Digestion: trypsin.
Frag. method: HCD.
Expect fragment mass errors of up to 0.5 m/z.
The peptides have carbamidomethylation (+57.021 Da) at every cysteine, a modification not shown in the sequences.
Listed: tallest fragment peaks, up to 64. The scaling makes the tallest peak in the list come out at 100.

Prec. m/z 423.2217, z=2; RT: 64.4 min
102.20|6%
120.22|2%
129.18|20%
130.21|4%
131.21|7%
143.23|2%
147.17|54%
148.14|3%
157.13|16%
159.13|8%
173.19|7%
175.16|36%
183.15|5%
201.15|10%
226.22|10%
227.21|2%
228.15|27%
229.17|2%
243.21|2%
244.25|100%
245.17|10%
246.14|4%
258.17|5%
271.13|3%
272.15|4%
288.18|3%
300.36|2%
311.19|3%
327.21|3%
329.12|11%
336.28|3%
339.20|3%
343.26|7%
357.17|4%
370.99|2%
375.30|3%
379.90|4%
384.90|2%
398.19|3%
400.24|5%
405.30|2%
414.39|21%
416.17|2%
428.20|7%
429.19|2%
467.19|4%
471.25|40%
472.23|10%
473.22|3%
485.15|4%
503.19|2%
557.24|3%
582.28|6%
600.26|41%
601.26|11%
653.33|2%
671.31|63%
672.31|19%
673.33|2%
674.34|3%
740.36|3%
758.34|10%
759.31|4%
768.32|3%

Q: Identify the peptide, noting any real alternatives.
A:
#1 SSAEGAVPK [high, 99%]

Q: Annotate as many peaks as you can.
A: y2 at 244.25; y7 at 671.31; y1 or a2 at 147.17; y6 at 600.26; y5 at 471.25; b2 at 175.16; b3-H2O at 228.15; y1-H2O at 129.18; y7 isotope at 672.31; b2-H2O at 157.13; y6 isotope at 601.26; y8 at 758.34; y2-H2O at 226.22; y5 isotope at 472.23; y3 at 343.26; y6-H2O at 582.28; b6-H2O at 485.15; b4-H2O at 357.17; y8 isotope at 759.31; y8-H2O at 740.36; b4 at 375.30; b6 at 503.19; y7-H2O at 653.33

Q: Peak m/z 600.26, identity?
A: The peak at m/z 600.26 is the ion y6, which here means the last 6 residues (EGAVPK), charge 1+.

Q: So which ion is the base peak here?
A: It is y2 at m/z 244.25: the last 2 residues (PK), charge 1+.

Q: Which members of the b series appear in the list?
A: b2, b4 and b6.

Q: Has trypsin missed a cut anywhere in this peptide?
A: Missed cleavages: none.